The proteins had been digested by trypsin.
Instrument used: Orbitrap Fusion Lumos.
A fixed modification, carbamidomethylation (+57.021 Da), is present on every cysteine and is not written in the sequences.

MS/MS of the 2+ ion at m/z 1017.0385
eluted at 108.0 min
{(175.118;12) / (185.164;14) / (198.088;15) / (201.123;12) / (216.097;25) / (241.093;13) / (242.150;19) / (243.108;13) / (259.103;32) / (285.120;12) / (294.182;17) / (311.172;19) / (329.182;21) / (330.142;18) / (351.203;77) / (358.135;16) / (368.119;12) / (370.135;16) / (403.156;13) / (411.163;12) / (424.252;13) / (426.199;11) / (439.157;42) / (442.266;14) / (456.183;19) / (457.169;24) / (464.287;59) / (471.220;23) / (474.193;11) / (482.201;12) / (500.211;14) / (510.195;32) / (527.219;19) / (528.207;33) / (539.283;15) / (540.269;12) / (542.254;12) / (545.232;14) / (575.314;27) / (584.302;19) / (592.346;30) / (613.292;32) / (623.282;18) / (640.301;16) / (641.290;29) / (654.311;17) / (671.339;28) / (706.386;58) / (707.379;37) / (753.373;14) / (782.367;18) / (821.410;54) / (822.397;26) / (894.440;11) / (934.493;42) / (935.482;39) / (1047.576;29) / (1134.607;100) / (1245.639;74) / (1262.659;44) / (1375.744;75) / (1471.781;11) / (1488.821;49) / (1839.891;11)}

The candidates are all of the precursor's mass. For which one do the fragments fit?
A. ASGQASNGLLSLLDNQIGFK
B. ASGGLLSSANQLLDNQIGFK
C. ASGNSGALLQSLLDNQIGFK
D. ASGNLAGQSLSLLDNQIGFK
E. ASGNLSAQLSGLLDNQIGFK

Select C (ASGNSGALLQSLLDNQIGFK). Matched b and y fragment ions: 10 for A, 9 for B, 16 for C, 11 for D and 10 for E.

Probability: 98%
Fragment assignments: 294.182 y2 | 351.203 y3 | 464.287 y4 | 592.346 y5 | 706.386 y6 | 821.410 y7 | 934.493 y8 | 1047.576 y9 | 1134.607 y10 | 1262.659 y11 | 1375.744 y12 | 1488.821 y13 | 216.097 b3 | 330.142 b4 | 474.193 b6 | 545.232 b7 | 575.314 y5-NH3 | 1245.639 y11-NH3 | 198.088 b3-H2O | 456.183 b6-H2O | 457.169 b6-NH3 | 527.219 b7-H2O | 528.207 b7-NH3 | 640.301 b8-H2O | 641.290 b8-NH3 | 201.123 int(SL) | 241.093 int(SGN-H2O) | 242.150 int(LQ) | 243.108 int(NQ) | 259.103 int(SGN) | 311.172 int(LQS-H2O) | 329.182 int(LQS) | 358.135 int(DNQ) | 442.266 int(LLQS) | 471.220 int(LDNQ)